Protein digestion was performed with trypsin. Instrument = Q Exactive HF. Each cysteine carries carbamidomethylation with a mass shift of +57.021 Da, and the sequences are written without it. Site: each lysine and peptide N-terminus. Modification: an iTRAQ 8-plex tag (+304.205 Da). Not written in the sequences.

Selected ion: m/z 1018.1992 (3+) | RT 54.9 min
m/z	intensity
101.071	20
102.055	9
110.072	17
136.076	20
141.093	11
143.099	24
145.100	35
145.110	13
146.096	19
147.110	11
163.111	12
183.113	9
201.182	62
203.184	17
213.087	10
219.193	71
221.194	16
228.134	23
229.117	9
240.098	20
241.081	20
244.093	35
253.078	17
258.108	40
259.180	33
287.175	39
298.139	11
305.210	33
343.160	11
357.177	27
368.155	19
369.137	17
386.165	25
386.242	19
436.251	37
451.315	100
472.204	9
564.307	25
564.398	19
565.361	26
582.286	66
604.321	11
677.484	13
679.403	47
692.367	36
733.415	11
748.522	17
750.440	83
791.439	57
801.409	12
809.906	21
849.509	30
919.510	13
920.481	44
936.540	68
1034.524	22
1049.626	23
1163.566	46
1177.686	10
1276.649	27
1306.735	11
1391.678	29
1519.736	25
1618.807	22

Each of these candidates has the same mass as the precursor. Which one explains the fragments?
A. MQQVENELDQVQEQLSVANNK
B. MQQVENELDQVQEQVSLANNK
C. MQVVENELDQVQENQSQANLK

Result: A, MQQVENELDQVQEQLSVANNK.

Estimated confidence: 99%
Peak identities: {"imm. Q": 101.071, "imm. E": 102.055, "internal-QV": 228.134, "internal-VE": 229.117, "internal-QE-H2O": 240.098, "internal-EN": 244.093, "internal-QE": 258.108, "tag ion": 305.210, "internal-VEN": 343.160, "internal-QVE": 357.177, "internal-QEQ-H2O": 368.155, "internal-QEQ": 386.165, "b1": 436.251, "y1": 451.315, "internal-VENE": 472.204, "b2": 564.307, "y2": 565.361, "y3": 679.403, "b3": 692.367, "y4-NH3": 733.415, "y4": 750.440, "b4": 791.439, "y5": 849.509, "y6-NH3": 919.510, "b5": 920.481, "y6": 936.540, "b6": 1034.524, "y7": 1049.626, "b7": 1163.566, "y8": 1177.686, "b8": 1276.649, "y9": 1306.735, "b9": 1391.678, "b10": 1519.736, "b11": 1618.807}